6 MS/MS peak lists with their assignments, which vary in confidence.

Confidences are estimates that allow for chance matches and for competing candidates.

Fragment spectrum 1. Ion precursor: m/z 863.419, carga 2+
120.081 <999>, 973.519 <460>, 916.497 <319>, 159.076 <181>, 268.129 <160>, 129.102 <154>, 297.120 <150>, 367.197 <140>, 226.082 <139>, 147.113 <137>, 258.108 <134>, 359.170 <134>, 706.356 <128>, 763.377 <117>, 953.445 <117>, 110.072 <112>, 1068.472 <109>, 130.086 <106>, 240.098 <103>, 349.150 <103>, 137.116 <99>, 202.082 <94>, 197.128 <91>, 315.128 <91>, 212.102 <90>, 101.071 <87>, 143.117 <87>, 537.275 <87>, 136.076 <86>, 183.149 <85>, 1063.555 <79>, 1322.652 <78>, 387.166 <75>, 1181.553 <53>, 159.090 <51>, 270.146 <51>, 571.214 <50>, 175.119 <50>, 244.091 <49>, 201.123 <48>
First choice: not identified

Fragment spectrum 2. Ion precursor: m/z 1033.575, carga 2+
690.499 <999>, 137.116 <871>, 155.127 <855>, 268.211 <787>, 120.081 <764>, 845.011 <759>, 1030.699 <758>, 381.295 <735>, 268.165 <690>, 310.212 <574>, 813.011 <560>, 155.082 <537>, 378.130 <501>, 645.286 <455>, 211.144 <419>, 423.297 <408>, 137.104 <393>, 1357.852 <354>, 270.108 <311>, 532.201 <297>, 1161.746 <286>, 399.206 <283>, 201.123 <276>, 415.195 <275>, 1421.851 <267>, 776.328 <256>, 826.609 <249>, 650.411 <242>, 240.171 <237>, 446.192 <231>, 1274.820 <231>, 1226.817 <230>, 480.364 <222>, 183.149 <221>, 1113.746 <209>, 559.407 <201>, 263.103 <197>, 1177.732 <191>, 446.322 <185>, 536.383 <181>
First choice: FDDPGLMLM[Oxidation]GFK[Label:13C(6)15N(2)]PLVLLK[Label:13C(6)15N(2)]
Confidence: fair
Runners-up: FDDPGLM[Oxidation]LMGFK[Label:13C(6)15N(2)]PLVLLK[Label:13C(6)15N(2)] - speculative
Protein: X-ray repair cross-complementing protein 6 (XRCC6, P12956)
Assignments (top candidate):
- Imm-F, 120.081
- y(1)-H2O, 137.116
- internal PG, 155.082
- y(1), 155.127
- internal PL-CO, 183.149
- internal PL, 211.144
- b(2), 263.103
- internal PGL, 268.165
- y(2), 268.211
- internal DPG, 270.108
- internal PLV, 310.212
- b(3), 378.130
- y(3), 381.295
- internal PGLM, 399.206
- internal PLVL, 423.297
- internal K[Label:13C(6)15N(2)]PLV, 446.322
- y(4), 480.364
- b(5), 532.201
- internal PLVLL, 536.383
- b(6), 645.286
- y(6), 690.499
- b(7), 776.328
- y(15)-CH4SO²⁺, 813.011
- y(7), 826.609
- y(15)²⁺, 845.011
- y(9), 1030.699
- y(10), 1177.732
- y(11)-CH4SO, 1226.817
- y(12)-CH4SO, 1357.852
- y(12), 1421.851

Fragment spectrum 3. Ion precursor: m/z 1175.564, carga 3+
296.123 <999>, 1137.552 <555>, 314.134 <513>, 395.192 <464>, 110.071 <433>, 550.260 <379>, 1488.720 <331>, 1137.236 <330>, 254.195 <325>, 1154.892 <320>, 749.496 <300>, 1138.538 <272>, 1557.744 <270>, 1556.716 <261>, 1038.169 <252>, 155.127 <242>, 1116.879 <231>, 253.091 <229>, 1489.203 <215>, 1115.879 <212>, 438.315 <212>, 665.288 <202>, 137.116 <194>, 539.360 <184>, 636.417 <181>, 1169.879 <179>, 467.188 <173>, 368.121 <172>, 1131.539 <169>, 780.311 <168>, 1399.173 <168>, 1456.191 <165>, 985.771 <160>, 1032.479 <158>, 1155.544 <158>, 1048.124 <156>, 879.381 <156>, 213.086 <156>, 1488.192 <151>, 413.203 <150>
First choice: DPTVHDDVLELEMDELNR[Label:13C(6)15N(4)]HEC[Carbamidomethyl]M[Oxidation]APLTALVK[Label:13C(6)15N(2)]
Confidence: tentative
Runners-up: DPTVHDDVLELEM[Oxidation]DELNR[Label:13C(6)15N(4)]HEC[Carbamidomethyl]MAPLTALVK[Label:13C(6)15N(2)] - speculative
Protein: DNA-dependent protein kinase catalytic subunit (PRKDC, P78527)
Assignments (top candidate):
- Imm-H, 110.071
- y(1)-H2O, 137.116
- y(1), 155.127
- b(2), 213.086
- internal HD, 253.091
- y(2), 254.195
- b(3)-H2O, 296.123
- b(3), 314.134
- internal HDD, 368.121
- b(4)-H2O, 395.192
- b(4), 413.203
- y(4), 438.315
- internal VHDD, 467.188
- y(5), 539.360
- b(5), 550.260
- b(6), 665.288
- y(7), 749.496
- b(7), 780.311
- b(8), 879.381
- prec-NH3³⁺, 1169.879

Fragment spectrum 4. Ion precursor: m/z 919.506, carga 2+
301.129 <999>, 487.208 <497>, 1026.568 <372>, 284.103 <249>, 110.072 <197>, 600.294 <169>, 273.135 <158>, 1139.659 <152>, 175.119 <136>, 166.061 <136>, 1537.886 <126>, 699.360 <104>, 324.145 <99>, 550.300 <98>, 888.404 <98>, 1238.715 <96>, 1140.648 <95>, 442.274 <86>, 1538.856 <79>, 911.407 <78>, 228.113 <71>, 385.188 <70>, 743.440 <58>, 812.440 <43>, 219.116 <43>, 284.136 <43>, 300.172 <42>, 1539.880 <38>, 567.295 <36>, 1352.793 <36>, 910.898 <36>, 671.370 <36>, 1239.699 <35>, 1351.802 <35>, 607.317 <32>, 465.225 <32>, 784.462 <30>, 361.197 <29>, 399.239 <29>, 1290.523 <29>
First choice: YHWLVLPWTSISSLK[Label:13C(6)15N(2)]
Confidence: firm
Chemical formula: C84[13C]6H132N18[15N]2O21
Cleavages seen: 7 of 14
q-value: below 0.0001
Protein: Aprataxin (APTX, Q7Z2E3)
Assignments:
- Imm-H, 110.072
- a(2), 273.135
- internal PW, 284.136
- internal WL, 300.172
- b(2), 301.129
- internal HW, 324.145
- internal PWT, 385.188
- internal WLV, 399.239
- y(4), 442.274
- b(3), 487.208
- b(4), 600.294
- b(5), 699.360
- y(7), 743.440
- b(6), 812.440
- y(9), 1026.568
- y(10), 1139.659
- y(11), 1238.715
- y(12), 1351.802
- y(13), 1537.886

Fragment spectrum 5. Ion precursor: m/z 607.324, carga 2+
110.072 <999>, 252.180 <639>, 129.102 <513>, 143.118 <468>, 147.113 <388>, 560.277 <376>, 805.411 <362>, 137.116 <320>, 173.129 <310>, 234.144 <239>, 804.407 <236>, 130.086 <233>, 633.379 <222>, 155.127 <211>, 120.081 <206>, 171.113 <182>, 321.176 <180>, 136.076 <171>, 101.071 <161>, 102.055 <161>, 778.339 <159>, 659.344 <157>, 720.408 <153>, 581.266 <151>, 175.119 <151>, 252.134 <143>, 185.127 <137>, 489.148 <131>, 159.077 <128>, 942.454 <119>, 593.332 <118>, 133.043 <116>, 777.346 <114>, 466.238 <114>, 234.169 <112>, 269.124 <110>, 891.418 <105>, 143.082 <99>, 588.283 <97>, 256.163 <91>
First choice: GIEGHSPGNLPK[Label:13C(6)15N(2)]
Confidence: fair
Assignments:
- Imm-E, 102.055
- Imm-H, 110.072
- y(1)-H2O, 137.116
- a(2), 143.118
- y(1), 155.127
- b(2), 171.113
- y(2)-H2O, 234.169
- y(2), 252.180
- internal PGN, 269.124
- b(6), 581.266
- y(6), 633.379
- y(7), 720.408

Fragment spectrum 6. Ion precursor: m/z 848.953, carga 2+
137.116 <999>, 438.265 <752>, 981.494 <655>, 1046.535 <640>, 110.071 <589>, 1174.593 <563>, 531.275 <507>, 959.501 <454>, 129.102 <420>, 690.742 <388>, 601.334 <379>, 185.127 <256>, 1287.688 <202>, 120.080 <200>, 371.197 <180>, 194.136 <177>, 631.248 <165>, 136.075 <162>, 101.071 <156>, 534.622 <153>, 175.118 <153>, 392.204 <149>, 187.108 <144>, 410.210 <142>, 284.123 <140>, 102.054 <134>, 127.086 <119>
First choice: K[Label:13C(6)15N(2)]GSEIQSSSALYPVGR[Label:13C(6)15N(4)]
Confidence: firm
Chemical formula: C60[13C]12H119N15[15N]6O25
Cleavages seen: 8 of 15
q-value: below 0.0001
Protein: Histone-lysine N-methyltransferase 2A (KMT2A, Q03164)
Assignments:
- Imm-Q, 101.071
- Imm-E, 102.054
- Imm-Y, 136.075
- y(1), 185.127
- b(2), 194.136
- b(4)-H2O, 392.204
- b(4), 410.210
- y(4), 438.265
- y(5), 601.334
- y(9), 959.501
- y(10), 1046.535
- y(11), 1174.593
- y(12), 1287.688

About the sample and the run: Source species: Homo sapiens. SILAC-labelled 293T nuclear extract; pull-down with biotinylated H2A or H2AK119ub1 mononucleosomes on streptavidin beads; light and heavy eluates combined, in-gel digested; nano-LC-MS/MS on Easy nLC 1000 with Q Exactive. Experimental condition: strain: HEK293T; material: nuclear extract pull-down; extract: mononucleosome pull-down, in-gel digest; bait: H2AK119ub1 mononucleosome and unmodified H2A mononucleosome mixed. Proteins were subjected to digestion with trypsin. The instrument was Q Exactive, and the fragmentation method was HCD.